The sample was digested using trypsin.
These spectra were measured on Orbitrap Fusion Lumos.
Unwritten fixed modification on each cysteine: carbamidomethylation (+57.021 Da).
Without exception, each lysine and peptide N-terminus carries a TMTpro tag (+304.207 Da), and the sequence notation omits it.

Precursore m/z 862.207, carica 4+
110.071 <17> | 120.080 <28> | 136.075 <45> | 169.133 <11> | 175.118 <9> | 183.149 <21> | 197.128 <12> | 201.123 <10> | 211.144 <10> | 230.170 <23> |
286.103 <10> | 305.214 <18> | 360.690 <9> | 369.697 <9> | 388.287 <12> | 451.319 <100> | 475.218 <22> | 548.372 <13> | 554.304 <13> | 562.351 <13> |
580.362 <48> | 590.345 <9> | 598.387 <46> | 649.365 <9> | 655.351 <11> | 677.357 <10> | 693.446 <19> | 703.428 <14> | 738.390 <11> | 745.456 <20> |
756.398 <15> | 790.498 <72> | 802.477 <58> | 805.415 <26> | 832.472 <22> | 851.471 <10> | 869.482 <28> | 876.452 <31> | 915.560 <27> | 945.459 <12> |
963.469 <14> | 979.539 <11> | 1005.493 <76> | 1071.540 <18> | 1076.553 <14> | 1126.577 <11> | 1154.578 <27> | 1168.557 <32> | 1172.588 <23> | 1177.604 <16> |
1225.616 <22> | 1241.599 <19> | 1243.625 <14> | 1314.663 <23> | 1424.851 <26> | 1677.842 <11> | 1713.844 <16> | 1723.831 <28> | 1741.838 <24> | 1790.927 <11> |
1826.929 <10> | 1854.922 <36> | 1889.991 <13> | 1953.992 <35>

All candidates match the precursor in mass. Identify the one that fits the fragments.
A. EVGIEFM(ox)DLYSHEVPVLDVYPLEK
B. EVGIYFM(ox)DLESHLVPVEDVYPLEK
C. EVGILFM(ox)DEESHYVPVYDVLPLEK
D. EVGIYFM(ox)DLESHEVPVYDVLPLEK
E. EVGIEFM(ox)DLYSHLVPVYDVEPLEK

E, which is EVGIEFM(ox)DLYSHLVPVYDVEPLEK. Count of matched b and y ions: 11 for A, 9 for B, 6 for C, 7 for D and 13 for E.

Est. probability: 0.99
Interpreted peaks:
imm(H) 110.071
imm(F) 120.080
imm(Y) 136.075
int VP-CO 169.133
int PL-CO 183.149
int VP 197.128
int PL 211.144
tag ion 305.214
y1 451.319
int PVYD 475.218
a3 562.351
y2 580.362
b3 590.345
y3 693.446
b4 703.428
y4 790.498
b5 832.472
b6 979.539
b7 1126.577
b8-CH4SO 1177.604
y18-NH3++ 1225.616
b8 1241.599
b12-CH4SO 1677.842
a12 1713.844
b12-H2O 1723.831
b12 1741.838
b13-CH4SO 1790.927
a13 1826.929
b13 1854.922
b14-CH4SO 1889.991
b14 1953.992